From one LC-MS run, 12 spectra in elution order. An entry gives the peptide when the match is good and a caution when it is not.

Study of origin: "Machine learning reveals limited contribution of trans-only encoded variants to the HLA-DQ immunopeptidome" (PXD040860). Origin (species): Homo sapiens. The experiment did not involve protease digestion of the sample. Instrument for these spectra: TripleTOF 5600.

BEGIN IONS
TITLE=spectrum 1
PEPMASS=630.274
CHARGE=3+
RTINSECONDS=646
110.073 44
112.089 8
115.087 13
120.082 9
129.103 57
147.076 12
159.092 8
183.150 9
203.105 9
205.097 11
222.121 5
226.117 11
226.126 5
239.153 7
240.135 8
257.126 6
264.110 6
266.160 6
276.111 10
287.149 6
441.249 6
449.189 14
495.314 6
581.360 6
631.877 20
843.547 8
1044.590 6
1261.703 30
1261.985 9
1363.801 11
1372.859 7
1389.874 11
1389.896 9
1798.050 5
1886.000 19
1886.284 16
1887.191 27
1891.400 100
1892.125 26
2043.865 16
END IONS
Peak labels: none
Rank 1: no peptide assigned

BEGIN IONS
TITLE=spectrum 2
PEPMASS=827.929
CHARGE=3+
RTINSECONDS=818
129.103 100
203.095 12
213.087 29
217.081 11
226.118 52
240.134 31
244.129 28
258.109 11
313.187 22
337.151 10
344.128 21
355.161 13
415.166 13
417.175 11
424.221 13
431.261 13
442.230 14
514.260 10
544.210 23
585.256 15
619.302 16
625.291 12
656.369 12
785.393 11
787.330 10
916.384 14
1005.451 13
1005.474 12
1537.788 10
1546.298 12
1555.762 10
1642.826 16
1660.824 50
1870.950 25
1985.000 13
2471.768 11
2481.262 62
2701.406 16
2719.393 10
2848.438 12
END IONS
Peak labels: none
Rank 1: none found

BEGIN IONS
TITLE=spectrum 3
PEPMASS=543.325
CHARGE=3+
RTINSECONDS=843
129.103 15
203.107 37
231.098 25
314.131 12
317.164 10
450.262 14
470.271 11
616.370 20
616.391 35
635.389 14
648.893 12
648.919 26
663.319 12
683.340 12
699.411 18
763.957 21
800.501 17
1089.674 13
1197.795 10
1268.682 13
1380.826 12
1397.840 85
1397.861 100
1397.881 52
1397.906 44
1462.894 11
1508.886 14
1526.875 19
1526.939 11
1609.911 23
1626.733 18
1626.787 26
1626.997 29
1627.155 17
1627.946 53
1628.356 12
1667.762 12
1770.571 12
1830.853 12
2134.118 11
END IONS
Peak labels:
y5	616.370
y7	800.501
y11++	648.919
y12	1397.861
y12++	699.411
y13	1526.875
y13++	763.957
b2	231.098
b8++	450.262
y1-H2O	129.103
y12-NH3	1380.826
y13-H2O	1508.886
b3-H2O	314.131
a2	203.107
precursor	1627.946
internal-IAER	470.271
Rank 1: TETVLRQAIAERIK
Est. probability: 90%

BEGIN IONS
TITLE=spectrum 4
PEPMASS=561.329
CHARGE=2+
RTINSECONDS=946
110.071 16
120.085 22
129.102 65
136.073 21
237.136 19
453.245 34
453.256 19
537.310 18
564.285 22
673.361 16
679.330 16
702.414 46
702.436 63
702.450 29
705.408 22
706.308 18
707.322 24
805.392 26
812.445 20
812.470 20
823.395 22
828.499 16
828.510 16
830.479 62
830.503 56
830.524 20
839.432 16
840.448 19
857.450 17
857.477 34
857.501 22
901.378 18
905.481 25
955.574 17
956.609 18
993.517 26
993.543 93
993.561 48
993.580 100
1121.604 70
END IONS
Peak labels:
y6	702.436
y7	830.479
y8	993.543
b5	673.361
b7	857.501
b7-NH3	840.448
imm Y	136.073
Rank 1: KYQPRIAVF
Est. probability: 95%

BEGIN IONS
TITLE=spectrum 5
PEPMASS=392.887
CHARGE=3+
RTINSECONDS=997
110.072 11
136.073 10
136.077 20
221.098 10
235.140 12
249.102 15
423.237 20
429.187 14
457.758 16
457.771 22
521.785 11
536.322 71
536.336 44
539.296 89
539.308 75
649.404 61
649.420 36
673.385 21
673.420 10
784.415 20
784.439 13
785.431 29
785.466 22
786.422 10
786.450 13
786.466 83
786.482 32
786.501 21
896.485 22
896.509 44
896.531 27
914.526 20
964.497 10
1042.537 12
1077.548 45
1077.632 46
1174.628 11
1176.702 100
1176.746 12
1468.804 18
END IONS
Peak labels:
y4	536.322
y5	649.404
y6	786.466
y7	914.526
y7++	457.758
y8++	539.296
y7-H2O	896.509
a2	235.140
internal-YQH	429.187
imm H	110.072
imm Y	136.077
Rank 1: VYQHLFTRI
Est. probability: 90%

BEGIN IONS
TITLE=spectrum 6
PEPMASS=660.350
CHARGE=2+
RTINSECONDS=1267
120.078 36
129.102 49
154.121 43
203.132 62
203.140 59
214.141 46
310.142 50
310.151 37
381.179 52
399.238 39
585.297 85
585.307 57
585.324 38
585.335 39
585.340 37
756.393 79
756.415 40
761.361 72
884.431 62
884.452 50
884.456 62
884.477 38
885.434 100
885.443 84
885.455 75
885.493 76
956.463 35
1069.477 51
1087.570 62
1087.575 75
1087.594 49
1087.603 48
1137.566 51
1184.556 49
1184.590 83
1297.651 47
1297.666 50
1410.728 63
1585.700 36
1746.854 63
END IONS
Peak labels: none
Rank 1: unidentified

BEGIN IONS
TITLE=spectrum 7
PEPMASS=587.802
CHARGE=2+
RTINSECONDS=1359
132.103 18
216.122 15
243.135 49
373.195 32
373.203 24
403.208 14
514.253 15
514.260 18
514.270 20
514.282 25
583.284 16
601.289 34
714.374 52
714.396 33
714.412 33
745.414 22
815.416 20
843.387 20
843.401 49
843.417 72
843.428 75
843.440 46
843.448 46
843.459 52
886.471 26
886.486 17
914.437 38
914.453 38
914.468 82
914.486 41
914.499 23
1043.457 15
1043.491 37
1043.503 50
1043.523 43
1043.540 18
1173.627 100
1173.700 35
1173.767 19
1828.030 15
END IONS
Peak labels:
y1	132.103
b4	514.260
b5	601.289
b6	714.374
b7	843.417
b8	914.453
b9	1043.503
y2-H2O	243.135
b5-H2O	583.284
a7	815.416
a8	886.471
Rank 1: RELDSIEAEL
Est. probability: 98%

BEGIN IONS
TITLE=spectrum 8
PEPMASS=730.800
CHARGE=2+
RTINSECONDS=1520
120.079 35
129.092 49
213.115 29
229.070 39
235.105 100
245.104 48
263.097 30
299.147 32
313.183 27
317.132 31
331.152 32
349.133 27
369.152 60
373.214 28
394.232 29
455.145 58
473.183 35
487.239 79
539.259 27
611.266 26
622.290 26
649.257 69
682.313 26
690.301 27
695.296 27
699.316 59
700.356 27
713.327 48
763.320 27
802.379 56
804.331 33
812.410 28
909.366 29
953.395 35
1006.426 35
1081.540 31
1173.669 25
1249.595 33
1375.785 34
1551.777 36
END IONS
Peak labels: none
Rank 1: no confident match

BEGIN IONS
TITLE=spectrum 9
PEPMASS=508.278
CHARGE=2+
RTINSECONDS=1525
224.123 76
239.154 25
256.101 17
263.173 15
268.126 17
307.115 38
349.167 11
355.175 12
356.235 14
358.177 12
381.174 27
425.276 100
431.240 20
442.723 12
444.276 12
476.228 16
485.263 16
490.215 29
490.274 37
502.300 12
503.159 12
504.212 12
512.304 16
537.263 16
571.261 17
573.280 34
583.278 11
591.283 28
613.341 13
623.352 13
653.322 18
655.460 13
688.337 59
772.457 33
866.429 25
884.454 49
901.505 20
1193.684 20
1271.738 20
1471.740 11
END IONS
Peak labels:
y4	425.276
y5	512.304
y6	613.341
b6	591.283
b7	688.337
b9	884.454
b6-H2O	573.280
b9-H2O	866.429
Rank 1: FASPTSPPVL
Est. probability: 95%

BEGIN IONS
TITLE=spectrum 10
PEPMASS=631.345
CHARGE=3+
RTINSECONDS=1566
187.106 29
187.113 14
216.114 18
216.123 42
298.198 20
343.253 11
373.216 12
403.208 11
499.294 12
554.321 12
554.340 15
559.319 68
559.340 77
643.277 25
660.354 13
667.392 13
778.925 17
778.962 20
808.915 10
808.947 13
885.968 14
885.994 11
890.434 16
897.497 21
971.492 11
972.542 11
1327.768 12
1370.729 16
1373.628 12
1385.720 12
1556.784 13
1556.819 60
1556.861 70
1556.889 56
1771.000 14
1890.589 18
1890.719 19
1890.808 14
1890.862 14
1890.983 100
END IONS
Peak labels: none
Rank 1: no reliable match

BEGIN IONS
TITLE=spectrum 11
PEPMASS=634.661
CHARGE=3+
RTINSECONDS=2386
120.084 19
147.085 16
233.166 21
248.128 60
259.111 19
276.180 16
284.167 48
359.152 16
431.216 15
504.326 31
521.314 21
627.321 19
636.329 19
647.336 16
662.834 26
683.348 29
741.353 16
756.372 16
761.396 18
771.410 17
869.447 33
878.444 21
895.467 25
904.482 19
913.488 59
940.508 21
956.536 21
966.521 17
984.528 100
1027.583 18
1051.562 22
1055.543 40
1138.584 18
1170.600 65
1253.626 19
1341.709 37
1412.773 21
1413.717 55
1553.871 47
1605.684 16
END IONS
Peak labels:
y3	284.167
y8	683.348
y13	1170.600
y16	1413.717
y14-H2O	1253.626
a2	276.180
Rank 1: RFGQAATMEGIGAIGGTPPA
Est. probability: 55%
Runners-up: GYGTPPLGYGAPPLGYGAPP (confidence 5%); SAQPLGVPPGSLGAPDAPSSP (confidence 5%)

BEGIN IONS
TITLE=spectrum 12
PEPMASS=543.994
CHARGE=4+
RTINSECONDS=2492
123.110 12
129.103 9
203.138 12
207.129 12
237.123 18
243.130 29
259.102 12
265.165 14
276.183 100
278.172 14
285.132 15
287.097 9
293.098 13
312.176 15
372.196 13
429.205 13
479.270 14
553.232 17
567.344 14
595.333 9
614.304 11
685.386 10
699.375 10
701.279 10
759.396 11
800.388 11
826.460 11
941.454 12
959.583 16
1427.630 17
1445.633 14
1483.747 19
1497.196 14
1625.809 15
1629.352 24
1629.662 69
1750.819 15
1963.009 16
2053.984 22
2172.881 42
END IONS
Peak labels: none
Rank 1: no reliable match